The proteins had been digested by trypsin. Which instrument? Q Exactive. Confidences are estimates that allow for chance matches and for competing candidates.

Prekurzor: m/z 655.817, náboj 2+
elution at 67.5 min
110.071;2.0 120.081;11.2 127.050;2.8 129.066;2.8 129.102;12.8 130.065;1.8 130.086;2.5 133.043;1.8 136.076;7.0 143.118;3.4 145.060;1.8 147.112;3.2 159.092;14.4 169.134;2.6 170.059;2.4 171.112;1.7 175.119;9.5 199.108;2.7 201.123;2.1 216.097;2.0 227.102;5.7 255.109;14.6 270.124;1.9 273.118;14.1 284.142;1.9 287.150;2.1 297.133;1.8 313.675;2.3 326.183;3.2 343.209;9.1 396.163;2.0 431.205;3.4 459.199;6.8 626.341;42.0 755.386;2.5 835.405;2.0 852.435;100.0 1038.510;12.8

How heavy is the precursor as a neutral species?
Neutral mass: 1309.619 Da; formula: (m/z − 1.00728) × 2.

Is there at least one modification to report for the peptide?
No, none.

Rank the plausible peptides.
GSQWPEPWPAR (0.99)

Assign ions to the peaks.
127.050 (b2-H2O), 145.060 (b2), 159.092 (Imm-W), 175.119 (y1), 199.108 (int(PE-CO)), 216.097 (int(SQ)), 227.102 (int(PE)), 255.109 (b3-H2O), 273.118 (b3), 284.142 (int(WP)), 313.675 (y5++), 326.183 (y3-NH3), 343.209 (y3), 431.205 (a4), 459.199 (b4), 626.341 (y5), 755.386 (y6), 835.405 (y7-NH3), 852.435 (y7), 1038.510 (y8)

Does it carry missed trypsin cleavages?
None present.